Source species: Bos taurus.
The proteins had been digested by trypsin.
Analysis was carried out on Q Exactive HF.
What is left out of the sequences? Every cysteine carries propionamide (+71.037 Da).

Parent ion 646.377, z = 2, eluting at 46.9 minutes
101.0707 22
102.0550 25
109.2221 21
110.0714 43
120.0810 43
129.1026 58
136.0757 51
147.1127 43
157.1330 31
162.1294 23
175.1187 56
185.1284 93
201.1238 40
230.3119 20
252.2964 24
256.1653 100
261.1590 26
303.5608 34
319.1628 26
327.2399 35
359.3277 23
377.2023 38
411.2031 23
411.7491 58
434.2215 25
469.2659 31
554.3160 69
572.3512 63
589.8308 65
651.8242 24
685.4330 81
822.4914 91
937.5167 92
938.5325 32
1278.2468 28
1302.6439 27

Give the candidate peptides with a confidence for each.
LAAVDHINAVIR 99%

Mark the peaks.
{"110.07": "Imm-H", "157.13": "a2", "175.12": "y1", "185.13": "b2", "256.17": "b3", "411.75": "y7^2", "469.27": "y8^2", "554.32": "y10^2", "572.35": "y5", "589.83": "y11^2", "685.43": "y6", "822.49": "y7", "937.52": "y8"}

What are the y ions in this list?
y1, y5, y6, y7, y8, y10 and y11.

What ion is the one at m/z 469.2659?
m/z 469.2659 = y8^2; the last 8 residues (DHINAVIR), charge 2+.

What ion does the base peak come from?
m/z 256.1653 is assigned as b3, that is, the first 3 residues (LAA), charge 1+.